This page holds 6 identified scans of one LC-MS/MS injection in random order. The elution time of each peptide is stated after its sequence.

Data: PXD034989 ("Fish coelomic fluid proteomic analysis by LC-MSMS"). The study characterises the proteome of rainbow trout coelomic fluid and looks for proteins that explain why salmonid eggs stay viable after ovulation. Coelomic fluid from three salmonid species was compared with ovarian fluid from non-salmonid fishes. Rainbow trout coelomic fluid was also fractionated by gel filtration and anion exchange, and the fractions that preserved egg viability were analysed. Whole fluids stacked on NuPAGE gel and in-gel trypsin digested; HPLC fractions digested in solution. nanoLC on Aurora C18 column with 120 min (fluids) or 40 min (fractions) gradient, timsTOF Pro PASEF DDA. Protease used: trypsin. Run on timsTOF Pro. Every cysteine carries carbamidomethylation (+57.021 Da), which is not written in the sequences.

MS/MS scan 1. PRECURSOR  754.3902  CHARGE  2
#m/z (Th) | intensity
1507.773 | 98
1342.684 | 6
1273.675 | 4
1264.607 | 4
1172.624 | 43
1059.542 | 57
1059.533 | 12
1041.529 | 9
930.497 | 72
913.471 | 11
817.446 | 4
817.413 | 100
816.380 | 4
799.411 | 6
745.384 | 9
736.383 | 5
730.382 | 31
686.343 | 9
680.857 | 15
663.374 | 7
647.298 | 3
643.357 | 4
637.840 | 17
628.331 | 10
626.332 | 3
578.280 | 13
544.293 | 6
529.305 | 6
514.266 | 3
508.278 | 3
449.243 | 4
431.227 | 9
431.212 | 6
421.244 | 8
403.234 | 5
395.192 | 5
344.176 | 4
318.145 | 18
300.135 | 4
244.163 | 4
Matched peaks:
244.163  y2
318.145  b3-H2O
421.244  a4
431.212  int. STIE
431.227  b4-H2O
449.243  b4
529.305  y4
578.280  b5
626.332  y5-NH3
628.331  y11-H2O++
643.357  y5
680.857  y12++
730.382  y6
745.384  precursor-H2O++
799.411  y7-H2O
817.413  y7
913.471  y8-NH3
930.497  y8
1041.529  y9-H2O
1059.542  y9
1172.624  y10
1264.607  b11
1273.675  y11
1342.684  y12-H2O
1507.773  precursor
Ranked matches:
* FSTIELSSNERPK (99%)
Elution time: 33.3 minutes

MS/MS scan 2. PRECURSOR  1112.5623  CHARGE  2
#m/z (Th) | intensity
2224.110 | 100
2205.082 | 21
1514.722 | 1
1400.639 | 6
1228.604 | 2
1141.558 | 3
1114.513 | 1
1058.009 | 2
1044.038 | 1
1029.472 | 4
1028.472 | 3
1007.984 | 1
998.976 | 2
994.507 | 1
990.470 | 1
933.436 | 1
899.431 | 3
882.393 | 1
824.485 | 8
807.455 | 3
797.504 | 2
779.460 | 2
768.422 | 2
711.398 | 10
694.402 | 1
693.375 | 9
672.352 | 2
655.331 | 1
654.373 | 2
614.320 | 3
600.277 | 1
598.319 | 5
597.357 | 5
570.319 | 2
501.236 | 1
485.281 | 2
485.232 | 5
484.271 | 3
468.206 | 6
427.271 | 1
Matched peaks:
468.206  b5-NH3
485.232  b5
501.236  y4
570.319  a6
598.319  b6
614.320  y5
711.398  b7
807.455  b8-NH3
824.485  b8
882.393  y8-NH3
899.431  y8
990.470  y19-NH3++
1028.472  y9
1029.472  y9 isotope
1141.558  y10
1228.604  y11
1400.639  y13
2224.110  precursor
Ranked matches:
* LNGAEILIGDSLENNGIDNPR (99%)
Elution time: 75.9 minutes

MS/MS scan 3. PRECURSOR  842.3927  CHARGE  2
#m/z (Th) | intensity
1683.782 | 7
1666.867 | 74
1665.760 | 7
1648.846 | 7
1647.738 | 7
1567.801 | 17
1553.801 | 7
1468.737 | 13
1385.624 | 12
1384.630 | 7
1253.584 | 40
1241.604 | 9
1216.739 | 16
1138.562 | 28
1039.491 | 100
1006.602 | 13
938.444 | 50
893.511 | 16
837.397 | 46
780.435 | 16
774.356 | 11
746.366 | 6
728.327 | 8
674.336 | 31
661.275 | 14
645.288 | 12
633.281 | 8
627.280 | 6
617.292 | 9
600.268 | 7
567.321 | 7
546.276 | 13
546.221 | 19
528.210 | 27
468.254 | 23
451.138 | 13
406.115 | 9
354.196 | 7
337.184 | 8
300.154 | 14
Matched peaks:
300.154  b3
528.210  b5-H2O
546.221  b5
546.276  y4
617.292  a6
627.280  b6-H2O
645.288  b6
674.336  y5
728.327  b7-H2O
837.397  y6
938.444  y7
1039.491  y8
1138.562  y9
1253.584  y10
1384.630  y11
1683.782  precursor
Ranked matches:
* EGLMDVTTYQNWAR (99%)
Elution time: 72.8 minutes

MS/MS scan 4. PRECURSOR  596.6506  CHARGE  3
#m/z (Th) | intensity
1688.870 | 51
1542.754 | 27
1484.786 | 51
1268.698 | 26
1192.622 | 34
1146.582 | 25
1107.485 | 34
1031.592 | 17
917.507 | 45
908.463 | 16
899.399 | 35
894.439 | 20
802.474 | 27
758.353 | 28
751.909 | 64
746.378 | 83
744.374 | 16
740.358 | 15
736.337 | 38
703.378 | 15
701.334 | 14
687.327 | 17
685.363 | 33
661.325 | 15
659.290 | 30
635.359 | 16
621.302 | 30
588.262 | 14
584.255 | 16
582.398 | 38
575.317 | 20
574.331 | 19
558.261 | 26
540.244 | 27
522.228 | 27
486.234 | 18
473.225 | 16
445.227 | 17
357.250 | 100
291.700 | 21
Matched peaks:
291.700  y5++
357.250  y3
473.225  int. PHTH
575.317  y10-H2O++
582.398  y5
621.302  b6
701.334  int. PHTHLD
703.378  y12++
740.358  b7-H2O
751.909  y13++
758.353  b7
802.474  y7
917.507  y8
1268.698  y11
1484.786  y13-H2O
1688.870  y15
Ranked matches:
* VGEPHTHLDGYPKPLK (99%)
Elution time: 26.2 minutes

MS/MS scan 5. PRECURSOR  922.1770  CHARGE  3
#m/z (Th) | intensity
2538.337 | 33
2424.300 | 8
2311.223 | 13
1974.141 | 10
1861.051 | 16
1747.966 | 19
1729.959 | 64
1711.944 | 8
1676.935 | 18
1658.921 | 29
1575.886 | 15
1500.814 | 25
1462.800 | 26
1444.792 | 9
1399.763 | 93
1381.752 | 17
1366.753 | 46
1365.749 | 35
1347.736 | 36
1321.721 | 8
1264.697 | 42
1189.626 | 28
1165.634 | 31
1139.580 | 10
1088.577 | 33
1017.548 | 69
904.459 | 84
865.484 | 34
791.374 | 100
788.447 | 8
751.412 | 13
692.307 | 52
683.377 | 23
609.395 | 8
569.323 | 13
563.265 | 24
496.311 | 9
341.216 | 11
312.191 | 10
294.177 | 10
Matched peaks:
312.191  int. TPL
341.216  b3
496.311  int. PLTAL
563.265  y5
609.395  int. PLTALL
683.377  b12++
692.307  y6
788.447  b14++
791.374  y7
865.484  b16-H2O++
904.459  y8
1017.548  y9
1088.577  y10
1165.634  b10
1189.626  y11
1264.697  b11
1347.736  b12-H2O
1365.749  b12
1366.753  b12 isotope
1381.752  y13-H2O
1399.763  y13
1444.792  b13-H2O
1462.800  b13
1500.814  y14
1575.886  b14
1658.921  b15-H2O
1676.935  b15
1729.959  b16-H2O
1747.966  b16
1861.051  b17
1974.141  b18
2311.223  y21
2424.300  y22
2538.337  y23
Ranked matches:
* ILNLAVEHQFVTPLTALLVESEEAK (99%)
Elution time: 96.0 minutes

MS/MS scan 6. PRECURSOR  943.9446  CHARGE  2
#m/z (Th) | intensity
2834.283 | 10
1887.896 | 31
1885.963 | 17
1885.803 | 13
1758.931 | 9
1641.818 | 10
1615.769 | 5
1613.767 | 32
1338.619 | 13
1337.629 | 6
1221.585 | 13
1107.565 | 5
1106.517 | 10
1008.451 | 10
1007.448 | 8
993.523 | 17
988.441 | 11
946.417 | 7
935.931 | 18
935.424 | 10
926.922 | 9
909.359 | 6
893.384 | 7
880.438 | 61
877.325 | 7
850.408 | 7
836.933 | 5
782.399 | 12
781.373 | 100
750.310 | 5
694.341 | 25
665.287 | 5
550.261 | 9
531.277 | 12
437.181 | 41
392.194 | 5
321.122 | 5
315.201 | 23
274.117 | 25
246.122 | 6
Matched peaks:
246.122  a2
274.117  b2
315.201  y3
437.181  b3
531.277  y5
550.261  b4
665.287  b5
694.341  y6
781.373  y7
877.325  b7-NH3
880.438  y8
935.424  precursor-NH3++
935.931  precursor-NH3++ isotope
993.523  y9
1007.448  b8
1008.451  b8 isotope
1106.517  b9
1107.565  y10
1337.629  y12
1338.619  b11-H2O
1613.767  y14
Ranked matches:
* SWYLDDNIVSYSEPAK (99%)
Elution time: 73.2 minutes